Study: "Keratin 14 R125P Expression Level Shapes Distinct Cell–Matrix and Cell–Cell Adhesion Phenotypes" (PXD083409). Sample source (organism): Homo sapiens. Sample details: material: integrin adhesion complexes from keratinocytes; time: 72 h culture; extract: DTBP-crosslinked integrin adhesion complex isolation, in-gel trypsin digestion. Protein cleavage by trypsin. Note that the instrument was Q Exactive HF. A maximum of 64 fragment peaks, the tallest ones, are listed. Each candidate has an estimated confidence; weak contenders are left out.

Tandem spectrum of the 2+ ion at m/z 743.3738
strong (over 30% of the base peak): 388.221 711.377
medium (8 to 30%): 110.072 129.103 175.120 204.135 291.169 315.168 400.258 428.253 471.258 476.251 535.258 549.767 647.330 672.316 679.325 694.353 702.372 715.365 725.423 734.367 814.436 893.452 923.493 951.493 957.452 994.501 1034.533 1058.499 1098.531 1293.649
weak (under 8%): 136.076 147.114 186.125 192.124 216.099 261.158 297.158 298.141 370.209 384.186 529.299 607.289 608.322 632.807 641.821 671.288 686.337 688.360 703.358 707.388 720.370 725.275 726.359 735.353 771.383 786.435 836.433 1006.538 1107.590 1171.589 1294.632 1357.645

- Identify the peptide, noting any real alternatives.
    KGEITGEVHM(+15.99)PSGK - 99%

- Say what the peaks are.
  110.07 = Imm-H; 129.10 = y1-H2O; 147.11 = y1; 186.13 = b2; 204.14 = y2; 291.17 = y3; 297.16 = b3-H2O; 298.14 = b3-NH3; 315.17 = b3; 370.21 = y4-H2O; 388.22 = y4; 400.26 = a4; 428.25 = b4; 471.26 = y5-CH4SO; 476.25 = b9++; 529.30 = b5; 535.26 = y5; 549.77 = b10++; 608.32 = y6-CH4SO; 632.81 = b12-H2O++; 647.33 = y13-CH4SO++; 672.32 = y6; 679.33 = y13++; 707.39 = y7-CH4SO; 711.38 = p-CH4SO++; 715.37 = b7; 734.37 = p-H2O++; 771.38 = y7; 786.44 = a8; 814.44 = b8; 836.43 = y8-CH4SO; 893.45 = y9-CH4SO; 951.49 = b9; 957.45 = y9; 994.50 = y10-CH4SO; 1034.53 = b10-CH4SO; 1058.50 = y10; 1098.53 = b10; 1107.59 = y11-CH4SO; 1171.59 = y11; 1293.65 = y13-CH4SO; 1357.65 = y13

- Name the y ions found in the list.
  y1, y2, y3, y4, y5, y6, y7, y9, y10, y11 and y13.